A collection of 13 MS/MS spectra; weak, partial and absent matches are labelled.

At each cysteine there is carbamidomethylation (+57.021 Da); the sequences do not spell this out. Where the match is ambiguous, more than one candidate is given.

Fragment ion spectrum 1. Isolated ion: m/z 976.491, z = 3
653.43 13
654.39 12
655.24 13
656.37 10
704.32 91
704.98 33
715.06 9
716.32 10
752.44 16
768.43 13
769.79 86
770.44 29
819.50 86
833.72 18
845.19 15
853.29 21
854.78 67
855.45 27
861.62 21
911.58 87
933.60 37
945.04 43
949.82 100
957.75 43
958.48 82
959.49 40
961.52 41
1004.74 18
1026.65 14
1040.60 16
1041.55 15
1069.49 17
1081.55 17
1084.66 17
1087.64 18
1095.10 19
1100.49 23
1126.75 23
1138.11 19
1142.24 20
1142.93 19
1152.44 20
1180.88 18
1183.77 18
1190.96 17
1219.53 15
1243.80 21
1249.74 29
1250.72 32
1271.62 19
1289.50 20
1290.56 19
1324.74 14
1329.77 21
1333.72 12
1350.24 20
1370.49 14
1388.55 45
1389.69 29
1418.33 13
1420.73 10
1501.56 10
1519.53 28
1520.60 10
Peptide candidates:
1. SVLEDMEDSVLAVMPPDIAAEAQALRR isolated at M+1: 0.90
Theoretical neutral mass: 2925.4576 Da
Peak annotations: {"y13^2": 704.32, "y14^2": 769.79, "y15^2": 819.50, "y23^3": 833.72, "y16^2": 854.78, "y17^2": 911.58, "y18^2": 961.52, "y19^2": 1004.74, "y21^2": 1126.75, "b22^2": 1142.93, "y23^2": 1249.74, "b12-18": 1271.62, "b12": 1289.50, "b12 13C": 1290.56, "b13": 1388.55, "b13 13C": 1389.69, "b14": 1519.53, "b14 13C": 1520.60}

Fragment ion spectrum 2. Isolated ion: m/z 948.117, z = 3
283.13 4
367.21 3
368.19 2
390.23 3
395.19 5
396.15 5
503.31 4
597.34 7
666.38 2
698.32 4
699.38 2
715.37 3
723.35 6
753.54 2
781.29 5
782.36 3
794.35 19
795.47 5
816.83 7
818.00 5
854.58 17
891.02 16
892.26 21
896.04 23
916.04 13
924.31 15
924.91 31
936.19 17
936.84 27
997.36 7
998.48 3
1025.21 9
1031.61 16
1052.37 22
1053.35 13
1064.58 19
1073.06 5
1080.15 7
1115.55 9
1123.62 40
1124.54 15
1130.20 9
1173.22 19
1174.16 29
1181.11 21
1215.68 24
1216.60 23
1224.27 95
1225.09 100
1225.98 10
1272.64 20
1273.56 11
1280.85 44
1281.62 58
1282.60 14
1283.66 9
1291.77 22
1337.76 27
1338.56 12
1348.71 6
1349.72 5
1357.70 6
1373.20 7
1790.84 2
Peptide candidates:
1. QEREPVGTCFLQDGTKTVEYAPCR isolated at M+1: 0.55
Peak annotations: {"b3-18": 396.15, "y4": 503.31, "y5": 666.38, "b12^2": 723.35, "b13^2": 781.29, "b16^2": 924.31, "y18^2": 1052.37, "y9": 1123.62, "y9 13C": 1124.54, "y10": 1224.27, "y11": 1281.62, "y11 13C": 1282.60}

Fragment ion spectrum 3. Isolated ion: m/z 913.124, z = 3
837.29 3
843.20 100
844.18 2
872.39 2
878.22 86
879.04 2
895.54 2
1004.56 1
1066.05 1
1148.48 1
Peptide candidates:
1. M[+15.9949]PSSLLGAAMPASTSAAALQEALENAGR[+6.0201]: 0.40
2. MPSSLLGAAM[+15.9949]PASTSAAALQEALENAGR[+6.0201]: 0.20
The site of the modification is ambiguous.
Peak annotations (best match): no assignments

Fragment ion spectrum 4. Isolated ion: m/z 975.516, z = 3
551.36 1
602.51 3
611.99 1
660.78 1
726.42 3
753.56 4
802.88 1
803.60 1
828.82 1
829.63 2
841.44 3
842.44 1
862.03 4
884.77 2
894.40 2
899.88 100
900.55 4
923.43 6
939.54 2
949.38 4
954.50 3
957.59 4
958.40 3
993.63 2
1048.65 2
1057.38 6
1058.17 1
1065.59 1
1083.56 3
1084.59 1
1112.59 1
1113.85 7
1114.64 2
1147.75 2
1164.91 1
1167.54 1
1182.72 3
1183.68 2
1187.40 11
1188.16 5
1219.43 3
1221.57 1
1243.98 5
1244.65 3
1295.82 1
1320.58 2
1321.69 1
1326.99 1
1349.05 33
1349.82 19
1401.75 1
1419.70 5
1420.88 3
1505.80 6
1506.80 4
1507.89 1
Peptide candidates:
1. NIPLLFLQN[+0.9840]ITGFMVGREYEAEGIAK: 0.75
2. NIPLLFLQ[+0.9840]NITGFMVGREYEAEGIAK: 0.05
The site of the modification is ambiguous.
Peak annotations (best match): {"y24^3": 899.88, "y18^2": 993.63, "y19^2": 1057.38, "y21^2": 1187.40, "y24^2": 1349.05}

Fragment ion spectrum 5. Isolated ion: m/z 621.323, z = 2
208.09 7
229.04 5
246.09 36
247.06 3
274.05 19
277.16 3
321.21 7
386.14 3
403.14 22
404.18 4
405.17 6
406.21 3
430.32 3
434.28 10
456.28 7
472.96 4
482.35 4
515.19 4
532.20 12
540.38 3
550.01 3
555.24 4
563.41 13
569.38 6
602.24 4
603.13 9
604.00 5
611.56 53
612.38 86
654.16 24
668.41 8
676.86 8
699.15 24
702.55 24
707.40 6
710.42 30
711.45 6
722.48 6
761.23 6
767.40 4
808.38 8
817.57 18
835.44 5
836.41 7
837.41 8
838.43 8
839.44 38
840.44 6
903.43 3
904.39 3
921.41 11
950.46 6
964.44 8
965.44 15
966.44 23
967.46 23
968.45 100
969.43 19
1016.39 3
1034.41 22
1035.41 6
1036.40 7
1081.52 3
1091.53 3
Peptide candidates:
1. CLEEFELLGK[+4.0251]: 0.99
Theoretical neutral mass: 1240.6311 Da
Peak annotations: {"y2": 208.09, "a2": 246.09, "b2": 274.05, "y3": 321.21, "b3-17": 386.14, "b3": 403.14, "b3 13C": 404.18, "y4": 434.28, "b4-17": 515.19, "b4": 532.20, "y5": 563.41, "prec-18^2": 612.38, "y6": 710.42, "y6 13C": 711.45, "b6": 808.38, "y7": 839.44, "y7 13C": 840.44, "b7-18": 903.43, "b7": 921.41, "y8-18": 950.46, "y8": 968.45, "y8 13C": 969.43, "b8-18": 1016.39, "b8": 1034.41, "b8 13C": 1035.41, "y9": 1081.52, "b9": 1091.53}

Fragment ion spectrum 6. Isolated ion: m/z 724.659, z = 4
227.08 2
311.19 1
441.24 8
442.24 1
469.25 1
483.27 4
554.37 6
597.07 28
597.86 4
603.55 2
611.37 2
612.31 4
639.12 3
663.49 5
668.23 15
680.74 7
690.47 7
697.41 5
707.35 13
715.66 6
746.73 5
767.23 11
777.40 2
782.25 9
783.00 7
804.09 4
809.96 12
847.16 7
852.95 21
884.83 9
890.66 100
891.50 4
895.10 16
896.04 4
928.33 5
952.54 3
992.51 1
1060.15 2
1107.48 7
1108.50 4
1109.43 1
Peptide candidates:
1. LILEQMQK[+8.0142]DPQALSEHLK[+8.0142]NPVIAQK[+8.0142]: 0.99
Theoretical neutral mass: 2894.6114 Da
Peak annotations: {"b2": 227.08, "a4": 441.24, "b4": 469.25, "b9^2": 554.37, "y16^3 or b5": 597.07, "y6": 663.49, "y12^2": 690.47, "b18^3": 707.35, "y20^3": 767.23, "y7": 777.40, "y14^2": 782.25, "y21^3": 809.96, "y22^3": 852.95, "y23-18^3 or y23-17^3": 884.83, "y23^3": 890.66, "y16^2": 895.10, "y24^3": 928.33, "y17^2": 952.54, "b8": 992.51, "b9": 1107.48, "b9 13C": 1108.50}

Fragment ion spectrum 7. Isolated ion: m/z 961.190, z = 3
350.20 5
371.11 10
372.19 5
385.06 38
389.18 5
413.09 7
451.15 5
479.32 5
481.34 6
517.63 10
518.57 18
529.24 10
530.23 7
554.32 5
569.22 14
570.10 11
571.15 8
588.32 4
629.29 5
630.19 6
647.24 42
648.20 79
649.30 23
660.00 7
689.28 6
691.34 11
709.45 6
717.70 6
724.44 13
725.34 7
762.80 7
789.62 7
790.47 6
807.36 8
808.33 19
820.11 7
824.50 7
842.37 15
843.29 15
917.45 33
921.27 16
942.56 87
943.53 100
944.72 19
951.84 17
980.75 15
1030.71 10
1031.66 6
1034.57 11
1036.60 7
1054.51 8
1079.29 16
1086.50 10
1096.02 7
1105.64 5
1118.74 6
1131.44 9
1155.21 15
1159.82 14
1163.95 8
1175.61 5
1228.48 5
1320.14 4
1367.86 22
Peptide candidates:
1. LLDVIGLPELVIQLATSAITEAGDDWK isolated at M+1: 0.75
2. LLDVIGLPELVIQ[+0.9840]LATSAITEAGDDWK: 0.05
Either deamidation, or the instrument picked a heavier isotope.
Peak annotations (best match): {"b5": 554.32, "y12^2": 647.24, "y6": 691.34, "b7": 724.44, "b7 13C": 725.34, "y8": 921.27, "b19^2": 980.75, "y19^2": 1030.71, "y9": 1034.57, "y20^2": 1079.29, "y10": 1105.64, "b22^2": 1131.44, "y22-18^2": 1155.21, "b23^2": 1159.82, "y11-17": 1175.61, "b26^2": 1367.86}

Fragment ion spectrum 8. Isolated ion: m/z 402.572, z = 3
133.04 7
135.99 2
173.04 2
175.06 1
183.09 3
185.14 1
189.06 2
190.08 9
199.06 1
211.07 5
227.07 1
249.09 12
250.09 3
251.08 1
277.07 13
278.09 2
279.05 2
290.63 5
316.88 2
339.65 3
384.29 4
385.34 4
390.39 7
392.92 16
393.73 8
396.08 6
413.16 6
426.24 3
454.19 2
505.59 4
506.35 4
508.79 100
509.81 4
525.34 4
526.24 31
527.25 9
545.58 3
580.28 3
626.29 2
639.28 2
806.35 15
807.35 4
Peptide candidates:
1. GK[+4.0251]PLPEYHVR[+6.0201]: 0.45
Peak annotations: {"b2": 190.08, "b5^2": 249.09, "y4^2": 290.63, "y8^3": 339.65, "y8^2": 508.79, "y4": 580.28, "y6": 806.35, "y6 13C": 807.35}

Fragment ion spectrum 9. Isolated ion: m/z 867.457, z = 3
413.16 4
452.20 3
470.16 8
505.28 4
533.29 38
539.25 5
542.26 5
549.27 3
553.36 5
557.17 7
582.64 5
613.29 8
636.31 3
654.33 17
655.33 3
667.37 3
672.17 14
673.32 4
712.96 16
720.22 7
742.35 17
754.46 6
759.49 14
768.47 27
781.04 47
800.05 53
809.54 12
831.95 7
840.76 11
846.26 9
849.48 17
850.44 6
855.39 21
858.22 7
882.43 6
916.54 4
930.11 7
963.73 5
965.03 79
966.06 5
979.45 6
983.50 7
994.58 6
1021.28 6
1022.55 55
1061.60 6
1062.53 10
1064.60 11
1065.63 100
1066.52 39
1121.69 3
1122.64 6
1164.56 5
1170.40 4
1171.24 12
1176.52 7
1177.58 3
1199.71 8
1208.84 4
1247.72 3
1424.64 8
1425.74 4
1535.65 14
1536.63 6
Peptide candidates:
1. DSGPLSDPITGK[+8.0142]PYVPLLEAEEVR[+10.0083]: 0.99
Theoretical neutral mass: 2599.3500 Da
Peak annotations: {"y3": 413.16, "b5-18": 452.20, "b5": 470.16, "y9^2": 533.29, "b6-18": 539.25, "y4": 542.26, "b6": 557.17, "y5": 613.29, "b7-18": 654.33, "b7-18 13C": 655.33, "b7": 672.17, "b7 13C": 673.32, "y12^2": 712.96, "y6": 742.35, "b15-18^2": 759.49, "b15^2": 768.47, "y13^2": 781.04, "y22^3": 800.05, "y14^2": 809.54, "y7": 855.39, "b9": 882.43, "y16^2": 916.54, "b18^2": 930.11, "y17^2": 965.03, "b10": 983.50, "b19^2": 994.58, "y18^2": 1022.55, "y9": 1065.63, "y9 13C": 1066.52, "y20^2": 1122.64, "y10": 1164.56, "y21^2": 1171.24, "b12": 1176.52, "b12 13C": 1177.58, "y22^2 or b23-18^2": 1199.71, "b23^2": 1208.84, "y12": 1424.64, "y12 13C": 1425.74, "b15": 1535.65, "b15 13C": 1536.63}

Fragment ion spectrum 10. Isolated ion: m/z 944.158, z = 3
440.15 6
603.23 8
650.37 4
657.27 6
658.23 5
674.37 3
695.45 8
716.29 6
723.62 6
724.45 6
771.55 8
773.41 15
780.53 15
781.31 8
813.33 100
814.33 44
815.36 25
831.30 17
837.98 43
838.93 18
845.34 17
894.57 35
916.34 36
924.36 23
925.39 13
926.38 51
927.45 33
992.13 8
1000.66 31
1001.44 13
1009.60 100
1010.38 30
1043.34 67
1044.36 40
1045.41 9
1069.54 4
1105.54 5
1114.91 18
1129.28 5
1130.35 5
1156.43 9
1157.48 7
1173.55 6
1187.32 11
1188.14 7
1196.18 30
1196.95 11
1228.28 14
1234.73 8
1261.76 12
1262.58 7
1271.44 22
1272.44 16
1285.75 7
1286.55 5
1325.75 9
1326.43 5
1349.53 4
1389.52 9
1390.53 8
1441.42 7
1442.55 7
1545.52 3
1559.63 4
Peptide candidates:
1. FIDPLAK[+4.0251]EEENVGIDITEPLYMQR[+6.0201]: 0.99
Theoretical neutral mass: 2829.4504 Da
Peak annotations: {"y3": 440.15, "y4": 603.23, "b6": 657.27, "b12^2": 695.45, "y5": 716.29, "b13^2": 723.62, "b14^2": 780.53, "y6": 813.33, "y6 13C": 814.33, "b15^2": 837.98, "b16^2": 894.57, "y7-18": 924.36, "y7-18 13C": 925.39, "b18-18^2": 1000.66, "b18^2": 1009.60, "y8": 1043.34, "y8 13C": 1044.36, "b20-18^2": 1105.54, "b20^2": 1114.91, "y9": 1156.43, "y9 13C": 1157.48, "b21-18^2 or b21-17^2": 1187.32, "b21^2": 1196.18, "y21^2": 1228.28, "b22^2": 1261.76, "y10": 1271.44, "y10 13C": 1272.44, "y22^2": 1285.75, "b23^2": 1325.75, "b12": 1389.52, "b12 13C": 1390.53, "y12": 1441.42, "y12 13C": 1442.55, "b14": 1559.63}

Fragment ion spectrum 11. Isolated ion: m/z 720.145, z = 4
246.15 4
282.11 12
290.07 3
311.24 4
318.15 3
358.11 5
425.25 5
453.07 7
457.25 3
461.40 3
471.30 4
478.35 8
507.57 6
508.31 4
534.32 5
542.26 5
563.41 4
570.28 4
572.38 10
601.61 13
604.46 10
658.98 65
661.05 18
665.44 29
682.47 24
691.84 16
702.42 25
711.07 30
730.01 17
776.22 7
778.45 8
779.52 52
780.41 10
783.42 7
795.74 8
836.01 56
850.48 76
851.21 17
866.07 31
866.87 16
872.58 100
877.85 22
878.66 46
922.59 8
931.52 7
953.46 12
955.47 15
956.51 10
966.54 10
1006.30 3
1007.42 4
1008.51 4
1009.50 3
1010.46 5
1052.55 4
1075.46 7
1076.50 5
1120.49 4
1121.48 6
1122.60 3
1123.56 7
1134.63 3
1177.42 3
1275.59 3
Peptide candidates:
1. LVLVLPDVEEQSPESCGR[+6.0201]ILANWLK[+6.0201]: 0.40
Peak annotations: {"b4": 425.25, "y11^2": 665.44, "y12^2": 730.01, "y13^2": 778.45, "y24^3": 922.59}

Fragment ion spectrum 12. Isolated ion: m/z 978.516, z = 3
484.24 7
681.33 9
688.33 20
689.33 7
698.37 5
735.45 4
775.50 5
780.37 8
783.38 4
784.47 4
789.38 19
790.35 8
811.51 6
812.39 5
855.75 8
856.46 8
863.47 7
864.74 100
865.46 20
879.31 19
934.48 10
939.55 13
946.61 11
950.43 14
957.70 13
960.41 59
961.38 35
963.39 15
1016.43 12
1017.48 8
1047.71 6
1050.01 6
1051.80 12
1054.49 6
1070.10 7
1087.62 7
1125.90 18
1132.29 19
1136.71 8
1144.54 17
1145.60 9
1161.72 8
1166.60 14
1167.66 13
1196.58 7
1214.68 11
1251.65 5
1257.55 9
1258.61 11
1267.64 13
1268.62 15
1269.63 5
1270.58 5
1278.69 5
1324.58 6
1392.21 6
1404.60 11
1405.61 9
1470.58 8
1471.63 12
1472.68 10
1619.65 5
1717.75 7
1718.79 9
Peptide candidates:
1. LDVTIEPSEEPLFPADELYGIVGANLK[+4.0251]: 0.60
Peak annotations: {"y8": 775.50, "b14^2": 784.47, "y10": 1051.80, "y21^2": 1132.29, "y22^2": 1196.58, "b22^2": 1214.68, "b26^2": 1392.21, "b13": 1470.58}

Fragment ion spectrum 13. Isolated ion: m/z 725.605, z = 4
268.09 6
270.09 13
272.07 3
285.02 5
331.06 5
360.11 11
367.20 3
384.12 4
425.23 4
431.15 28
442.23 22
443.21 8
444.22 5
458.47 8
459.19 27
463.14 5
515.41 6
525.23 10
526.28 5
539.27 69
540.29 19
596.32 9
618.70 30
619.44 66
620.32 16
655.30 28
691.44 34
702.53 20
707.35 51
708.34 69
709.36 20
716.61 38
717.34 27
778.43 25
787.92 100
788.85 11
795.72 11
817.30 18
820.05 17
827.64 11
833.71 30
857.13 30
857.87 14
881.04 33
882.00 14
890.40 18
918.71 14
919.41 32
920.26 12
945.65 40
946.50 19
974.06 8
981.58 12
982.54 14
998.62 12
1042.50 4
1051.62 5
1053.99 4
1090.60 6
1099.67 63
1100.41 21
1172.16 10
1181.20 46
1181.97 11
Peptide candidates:
1. MHPALSAFPSNIFYEGSLQNGVTAADR[+6.0201]: 0.60
Peak annotations: {"y3": 367.20, "y5": 539.27, "y5 13C": 540.29, "b13^2": 707.35, "b7": 708.34, "b7 13C": 709.36, "y15^2": 817.30, "b22-18^2": 1172.16, "b22^2": 1181.20}

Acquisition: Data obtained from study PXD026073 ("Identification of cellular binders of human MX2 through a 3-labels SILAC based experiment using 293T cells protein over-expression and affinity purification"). In terms of species, the sample is from Homo sapiens. Digest: trypsin. The instrument was LTQ Orbitrap Velos. The fragment scans are low resolution (about ±0.5 m/z).